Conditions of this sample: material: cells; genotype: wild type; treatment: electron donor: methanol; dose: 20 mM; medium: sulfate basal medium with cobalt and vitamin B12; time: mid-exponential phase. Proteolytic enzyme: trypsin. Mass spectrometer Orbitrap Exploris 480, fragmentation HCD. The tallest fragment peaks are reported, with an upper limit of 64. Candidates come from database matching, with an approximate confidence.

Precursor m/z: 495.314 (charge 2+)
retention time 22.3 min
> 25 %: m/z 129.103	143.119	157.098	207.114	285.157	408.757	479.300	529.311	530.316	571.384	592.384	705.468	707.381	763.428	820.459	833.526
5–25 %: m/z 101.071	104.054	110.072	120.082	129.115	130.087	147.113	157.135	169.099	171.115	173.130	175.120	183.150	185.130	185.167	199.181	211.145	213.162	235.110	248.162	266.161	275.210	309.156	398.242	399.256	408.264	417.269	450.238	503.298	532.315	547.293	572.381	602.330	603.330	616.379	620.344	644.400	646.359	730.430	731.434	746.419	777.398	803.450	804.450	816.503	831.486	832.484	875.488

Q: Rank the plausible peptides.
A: GVQILGFKK (prob. 99%)

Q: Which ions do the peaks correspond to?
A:
- a2, 129.103
- y5, 592.384
- y6, 705.468
- y7, 833.526
- b3, 285.157
- y7-17^2, 408.757
- y4, 479.300
- b2, 157.098
- y7-17, 816.503
- Imm-Q, 101.071
- y1, 147.113
- Imm-F, 120.082
- y2, 275.210
- y7^2, 417.269
- b4, 398.242
- y1-17, 130.087
Likely co-fragmented peptide: AVISAVTAMK [z=2] - b2 171.115, y4 450.238, y6 620.344, y7 707.381, y8 820.459